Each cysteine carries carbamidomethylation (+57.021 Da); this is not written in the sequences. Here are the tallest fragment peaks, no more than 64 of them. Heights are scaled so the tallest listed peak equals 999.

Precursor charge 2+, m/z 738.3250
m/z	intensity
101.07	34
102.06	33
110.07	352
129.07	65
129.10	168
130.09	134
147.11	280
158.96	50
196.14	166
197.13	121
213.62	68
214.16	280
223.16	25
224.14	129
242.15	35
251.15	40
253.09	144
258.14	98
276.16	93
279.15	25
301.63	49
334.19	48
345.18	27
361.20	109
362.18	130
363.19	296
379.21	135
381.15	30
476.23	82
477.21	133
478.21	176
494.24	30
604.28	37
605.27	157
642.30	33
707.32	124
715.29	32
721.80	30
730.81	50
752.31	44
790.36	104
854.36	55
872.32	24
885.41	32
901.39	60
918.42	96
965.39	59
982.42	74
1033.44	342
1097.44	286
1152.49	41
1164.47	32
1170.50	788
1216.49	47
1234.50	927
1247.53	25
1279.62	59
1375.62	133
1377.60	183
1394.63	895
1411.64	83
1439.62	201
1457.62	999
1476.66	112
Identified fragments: 101.07 a1; 102.06 E immonium; 110.07 H immonium; 129.10 y1-18; 130.09 y1-17; 147.11 y1; 214.16 a2; 223.16 int. IH-28; 224.14 b2-18; 242.15 b2; 251.15 int. IH; 253.09 int. HD; 258.14 y2-18; 276.16 y2; 345.18 y3-18; 361.20 b3-18; 362.18 b3-17; 363.19 y3; 379.21 b3; 381.15 int. HDQ; 476.23 b4-18; 477.21 b4-17; 478.21 y4; 494.24 b4; 604.28 b5-18; 605.27 b5-17; 707.32 y6; 752.31 b6-17; 790.36 y7-64; 854.36 y7; 918.42 y8-64; 965.39 y8-17; 982.42 y8; 1033.44 y9-64; 1097.44 y9; 1170.50 y10-64; 1216.49 y10-18; 1234.50 y10
Best hit: QIHDQM[Oxidation]TQDSEK, 99%
PTMs: oxidation on M6
Elemental formula: C58H94N18O25S
Backbone bonds with an ion: 9 of 11
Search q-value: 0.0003

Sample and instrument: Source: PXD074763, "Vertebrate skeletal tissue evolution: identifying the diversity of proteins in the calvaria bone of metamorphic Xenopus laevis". The origin of the sample is Xenopus laevis. Recorded for this sample: material: calvaria bone (frontoparietal); time: stage NF60 (metamorphic tadpole). Proteins were digested with trypsin. Instrument used: Q Exactive HF-X. Peaks come from MaxQuant's processed lists, in which most multiply charged fragments are given as 1+.